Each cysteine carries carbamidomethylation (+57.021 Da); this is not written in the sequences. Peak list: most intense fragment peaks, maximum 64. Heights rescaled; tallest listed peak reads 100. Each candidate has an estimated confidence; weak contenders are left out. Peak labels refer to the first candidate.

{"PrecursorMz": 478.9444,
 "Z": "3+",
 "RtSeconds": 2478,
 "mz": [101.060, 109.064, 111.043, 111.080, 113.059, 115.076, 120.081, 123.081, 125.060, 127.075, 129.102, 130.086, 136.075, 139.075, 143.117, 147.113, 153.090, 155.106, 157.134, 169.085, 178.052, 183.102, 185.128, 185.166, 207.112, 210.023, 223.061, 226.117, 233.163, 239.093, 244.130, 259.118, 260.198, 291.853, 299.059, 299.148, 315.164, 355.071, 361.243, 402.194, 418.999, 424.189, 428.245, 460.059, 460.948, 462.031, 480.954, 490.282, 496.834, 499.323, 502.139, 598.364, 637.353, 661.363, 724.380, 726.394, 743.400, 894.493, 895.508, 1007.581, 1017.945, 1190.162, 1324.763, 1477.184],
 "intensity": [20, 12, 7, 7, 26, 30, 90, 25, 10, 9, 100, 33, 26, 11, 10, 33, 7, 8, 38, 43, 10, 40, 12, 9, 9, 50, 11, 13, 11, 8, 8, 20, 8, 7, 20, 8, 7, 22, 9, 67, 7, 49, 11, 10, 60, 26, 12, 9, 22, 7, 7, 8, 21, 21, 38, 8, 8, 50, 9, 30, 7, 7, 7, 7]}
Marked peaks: {"147.11": "y1 +K", "260.20": "y2 +I", "361.24": "y3 +T", "490.28": "y4 +E", "637.35": "y5 +F", "724.38": "y6 +S", "894.49": "y8 +GI", "1007.58": "y9 +L", "661.36": "y12++ +ADK", "185.13": "b2 +LA", "428.25": "b4 +DK", "598.36": "b6 +LG", "129.10": "y1-H2O", "130.09": "y1-NH3", "157.13": "a2", "315.16": "int. ADK", "120.08": "F immonium"}
Assignment: LADKLGISFETIK (confidence 0.99)
PTMs: none
Molecular formula: C66H111N15O20
Monoisotopic mass: 1433.8130 Da
Precursor mass error: -1.1 ppm
Intensity explained: 39%
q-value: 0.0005

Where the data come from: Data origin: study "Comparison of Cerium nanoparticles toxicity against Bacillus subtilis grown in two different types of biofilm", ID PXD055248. Sample origin: Bacillus subtilis. The study compares the proteome of Bacillus subtilis grown in two biofilm modes, pellicle biofilm and swarming, and the bacterial response to cerium oxide and SiO2 nanoparticles at high and low concentrations in each mode. Shotgun proteomics was used to find differences linked to growth mode, such as sporulation, and to nanoparticle exposure, such as iron homeostasis. Recorded for this sample: strain: NCIB3610. The proteins were cleaved with trypsin. Analysis was carried out on Q Exactive.